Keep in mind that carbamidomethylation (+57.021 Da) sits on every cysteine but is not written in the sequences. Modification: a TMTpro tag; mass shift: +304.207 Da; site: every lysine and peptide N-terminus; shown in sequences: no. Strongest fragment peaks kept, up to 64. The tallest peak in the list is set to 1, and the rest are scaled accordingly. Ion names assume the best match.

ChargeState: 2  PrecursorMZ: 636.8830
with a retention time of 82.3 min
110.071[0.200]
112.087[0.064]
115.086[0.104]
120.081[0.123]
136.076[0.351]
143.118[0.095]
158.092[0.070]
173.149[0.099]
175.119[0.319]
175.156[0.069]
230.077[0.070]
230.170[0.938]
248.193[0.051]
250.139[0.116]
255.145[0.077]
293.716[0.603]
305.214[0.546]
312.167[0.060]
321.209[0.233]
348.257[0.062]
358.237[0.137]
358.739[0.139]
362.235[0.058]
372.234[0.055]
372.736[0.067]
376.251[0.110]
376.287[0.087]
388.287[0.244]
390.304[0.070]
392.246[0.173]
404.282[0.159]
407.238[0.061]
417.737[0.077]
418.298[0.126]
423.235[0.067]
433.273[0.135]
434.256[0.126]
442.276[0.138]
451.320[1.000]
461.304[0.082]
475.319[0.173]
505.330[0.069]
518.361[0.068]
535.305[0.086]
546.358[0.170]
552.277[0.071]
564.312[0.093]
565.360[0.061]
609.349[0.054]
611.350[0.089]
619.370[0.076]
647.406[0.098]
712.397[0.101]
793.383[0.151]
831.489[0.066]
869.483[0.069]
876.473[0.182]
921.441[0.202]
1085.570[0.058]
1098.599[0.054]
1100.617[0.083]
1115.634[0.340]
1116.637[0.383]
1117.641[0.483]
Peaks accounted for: y1 (175.119); y4 (442.276); y8 (869.483); b1 (404.282); b2 (461.304); b5 (831.489); y1-NH3 (158.092); y2-NH3 (255.145); y3-NH3 (312.167); a1 (376.287); immonium R-NH3 (112.087); intact tag (305.214)
Possible identities:
1. VGIQELGPR [probable, 90%]
Calculated mass: 1271.7522 Da
Cleavages seen: 4 of 8
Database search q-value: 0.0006
Precursor neutral mass: 1271.751 Da

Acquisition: The sample was sourced from Homo sapiens. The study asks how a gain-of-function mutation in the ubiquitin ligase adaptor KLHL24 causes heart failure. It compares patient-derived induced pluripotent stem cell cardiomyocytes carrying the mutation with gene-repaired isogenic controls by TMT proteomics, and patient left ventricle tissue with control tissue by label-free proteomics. Digestion was done with trypsin. Spectra were recorded on Orbitrap Exploris 480 using HCD fragmentation.